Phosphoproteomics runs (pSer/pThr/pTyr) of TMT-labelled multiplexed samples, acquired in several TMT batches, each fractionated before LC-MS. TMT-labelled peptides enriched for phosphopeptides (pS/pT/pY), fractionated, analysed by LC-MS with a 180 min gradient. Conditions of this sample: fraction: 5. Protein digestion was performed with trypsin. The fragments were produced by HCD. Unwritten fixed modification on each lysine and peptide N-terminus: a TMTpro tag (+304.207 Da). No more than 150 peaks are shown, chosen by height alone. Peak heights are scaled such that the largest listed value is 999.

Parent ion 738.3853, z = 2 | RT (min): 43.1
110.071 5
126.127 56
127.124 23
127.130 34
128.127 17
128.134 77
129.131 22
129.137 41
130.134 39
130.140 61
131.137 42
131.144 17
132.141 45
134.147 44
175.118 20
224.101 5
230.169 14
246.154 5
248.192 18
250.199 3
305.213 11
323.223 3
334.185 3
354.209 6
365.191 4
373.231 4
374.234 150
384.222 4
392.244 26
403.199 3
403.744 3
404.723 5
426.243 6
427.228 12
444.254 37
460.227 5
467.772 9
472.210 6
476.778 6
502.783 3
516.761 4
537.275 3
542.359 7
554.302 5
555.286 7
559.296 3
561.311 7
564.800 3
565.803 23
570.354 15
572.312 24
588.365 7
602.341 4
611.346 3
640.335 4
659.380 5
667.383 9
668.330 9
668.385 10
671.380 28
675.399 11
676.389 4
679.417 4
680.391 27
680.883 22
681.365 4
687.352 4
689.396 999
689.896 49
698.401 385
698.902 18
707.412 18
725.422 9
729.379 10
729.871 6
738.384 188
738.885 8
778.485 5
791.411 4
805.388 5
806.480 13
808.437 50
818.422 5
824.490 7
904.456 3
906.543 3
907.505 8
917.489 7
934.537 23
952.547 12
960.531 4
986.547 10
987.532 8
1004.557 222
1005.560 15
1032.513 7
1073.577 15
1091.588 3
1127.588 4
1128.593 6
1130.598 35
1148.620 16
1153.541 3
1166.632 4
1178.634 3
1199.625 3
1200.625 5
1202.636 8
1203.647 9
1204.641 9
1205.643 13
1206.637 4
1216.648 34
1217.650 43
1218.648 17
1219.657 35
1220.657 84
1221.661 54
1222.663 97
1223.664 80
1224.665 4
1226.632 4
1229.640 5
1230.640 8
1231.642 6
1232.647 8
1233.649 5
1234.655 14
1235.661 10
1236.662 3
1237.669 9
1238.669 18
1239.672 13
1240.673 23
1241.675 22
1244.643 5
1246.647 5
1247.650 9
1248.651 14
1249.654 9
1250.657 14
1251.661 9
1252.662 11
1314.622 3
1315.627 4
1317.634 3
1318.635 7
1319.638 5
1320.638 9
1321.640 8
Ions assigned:
689.40 precursor-98(2+)
1004.56 y9
738.38 precursor(2+)
128.13 tag reporter
130.14 tag reporter
126.13 tag reporter
808.44 y7
689.90 precursor-98(2+) 13C
132.14 tag reporter
134.15 tag reporter
131.14 tag reporter
129.14 tag reporter
130.13 tag reporter
444.25 y4
127.13 tag reporter
671.38 y6
572.31 y5
934.54 b6-98
127.12 tag reporter
129.13 tag reporter
175.12 y1
707.41 b4-98
131.14 tag reporter
128.13 tag reporter
570.35 b3-98
1005.56 y9 13C
806.48 b5-98
427.23 y4-17
305.21 tag ion
986.55 y9-18
729.38 precursor-18(2+)
467.77 b6-98(2+)
668.33 b3
907.51 y8
987.53 y9-17
738.89 precursor(2+) 13C
555.29 y5-17
561.31 PVHVQ internal
1032.51 b6
472.21 b1
729.87 precursor-17(2+)
426.24 y4-18
110.07 imm(H)
805.39 b4
404.72 y7(2+)
554.30 y5-18
246.15 y2
516.76 b6(2+)
791.41 y7-17
640.34 a3
602.34 b9-98(2+)
365.19 HVQ internal
904.46 b5
502.78 y9(2+)
403.74 b5-98(2+)
334.19 PVH internal
Peptide matches:
1. S(+79.97)PVHVQPTAR, 99%
Formula: C55[13C]7H104N17[15N]2O20P
Precursor error: -3.9 ppm
Intensity explained: 59%
Bond coverage: 8 of 9
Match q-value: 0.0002
Measured neutral mass: 1474.756 Da